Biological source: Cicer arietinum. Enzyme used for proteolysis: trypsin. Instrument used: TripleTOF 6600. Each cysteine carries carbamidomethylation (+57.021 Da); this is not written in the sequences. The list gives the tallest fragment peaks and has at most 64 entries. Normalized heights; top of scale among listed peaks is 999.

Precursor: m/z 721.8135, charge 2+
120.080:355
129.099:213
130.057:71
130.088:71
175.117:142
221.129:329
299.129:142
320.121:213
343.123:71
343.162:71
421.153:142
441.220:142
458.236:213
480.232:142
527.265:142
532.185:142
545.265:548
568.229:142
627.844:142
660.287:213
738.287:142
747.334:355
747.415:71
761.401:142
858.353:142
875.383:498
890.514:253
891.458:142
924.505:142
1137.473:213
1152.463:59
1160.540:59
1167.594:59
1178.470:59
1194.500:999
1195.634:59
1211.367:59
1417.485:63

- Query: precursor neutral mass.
  1441.612 Da. Working: subtract the proton mass 1.00728 from the m/z, then multiply by 2.

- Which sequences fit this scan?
  TFGDFQSDSPGER (0.99)

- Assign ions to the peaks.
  {"175.12": "y(1) +R", "458.24": "y(4) +PGE", "545.27": "y(5) +S", "660.29": "y(6) +D", "747.33": "y(7) +S", "875.38": "y(8) +Q", "1137.47": "y(10) +DF", "1194.50": "y(11) +G", "568.23": "b(5)", "527.27": "y(5)-H2O", "858.35": "y(8)-NH3", "221.13": "a(2)", "320.12": "internal-FGD", "120.08": "immonium F"}

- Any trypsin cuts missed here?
  Missed cleavages: none.